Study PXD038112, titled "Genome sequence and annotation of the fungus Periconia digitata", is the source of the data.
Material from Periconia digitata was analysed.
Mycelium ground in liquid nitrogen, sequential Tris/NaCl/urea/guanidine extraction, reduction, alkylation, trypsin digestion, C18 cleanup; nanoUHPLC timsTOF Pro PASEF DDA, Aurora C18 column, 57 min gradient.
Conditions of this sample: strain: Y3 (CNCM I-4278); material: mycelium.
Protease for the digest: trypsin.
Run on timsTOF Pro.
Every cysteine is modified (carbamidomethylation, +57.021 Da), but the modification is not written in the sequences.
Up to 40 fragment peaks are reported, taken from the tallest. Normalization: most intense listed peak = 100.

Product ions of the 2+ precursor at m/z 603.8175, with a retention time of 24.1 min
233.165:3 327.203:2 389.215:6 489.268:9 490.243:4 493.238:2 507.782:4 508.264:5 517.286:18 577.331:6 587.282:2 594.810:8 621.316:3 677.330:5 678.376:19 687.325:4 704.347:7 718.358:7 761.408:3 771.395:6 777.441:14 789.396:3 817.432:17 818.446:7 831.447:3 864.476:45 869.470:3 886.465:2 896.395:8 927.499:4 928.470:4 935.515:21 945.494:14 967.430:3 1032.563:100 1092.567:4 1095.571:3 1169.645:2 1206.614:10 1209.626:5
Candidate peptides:
- SSPASVTGYLPK (99%)
Formula: C54H87N13O18 | Theoretical neutral mass: 1205.6292 Da | Cleavages seen: 7 of 11 | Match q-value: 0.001 | Protein: Malate dehydrogenase (PDIGIT_LOCUS6296, A0A9W4XIV3) | Taxon: Periconia digitata | Neutral mass: 1205.620 Da | Peptide ends: one end was not made by the enzyme
Peak assignments: 507.782 is y10-H2O++, 577.331 is y5, 594.810 is p-H2O++, 678.376 is y6, 687.325 is b8, 777.441 is y7, 864.476 is y8, 935.515 is y9, 1032.563 is y10